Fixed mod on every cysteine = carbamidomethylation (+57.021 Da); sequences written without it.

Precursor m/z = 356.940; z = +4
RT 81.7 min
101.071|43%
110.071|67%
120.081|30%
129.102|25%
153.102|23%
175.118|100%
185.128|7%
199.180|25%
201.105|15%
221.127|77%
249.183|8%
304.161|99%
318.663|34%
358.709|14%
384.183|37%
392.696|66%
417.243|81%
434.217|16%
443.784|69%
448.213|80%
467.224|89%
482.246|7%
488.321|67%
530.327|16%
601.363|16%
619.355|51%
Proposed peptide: HLDRNMQLLER (prob. 0.99)
Modifications: none | Formula: C59H101N21O18S | Protein: Ribosomal RNA large subunit methyltransferase I (rlmI, Q88CQ3) | Protein's organism: Pseudomonas putida | Precursor neutral mass: 1423.731 Da | Order not shown by the fragments: H1-N5
Assigned peaks: 175.118 [y1], 304.161 [y2], 417.243 [y3], 448.213 [b7++], 110.071 [immonium H], 101.071 [immonium Q], 384.183 [b6++], 318.663 [b5++], 530.327 [y4]

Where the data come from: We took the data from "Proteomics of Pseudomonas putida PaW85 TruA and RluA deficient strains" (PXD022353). Sampled organism(s): Pseudomonas putida KT2440. Sample details: strain: PaW85 (KT2440 isogenic); material: whole cells; genotype: rluA deletion; medium: M9 glucose + casamino acids; time: mid-log phase. Cleavage enzyme: trypsin. Instrument of acquisition: LTQ Orbitrap XL.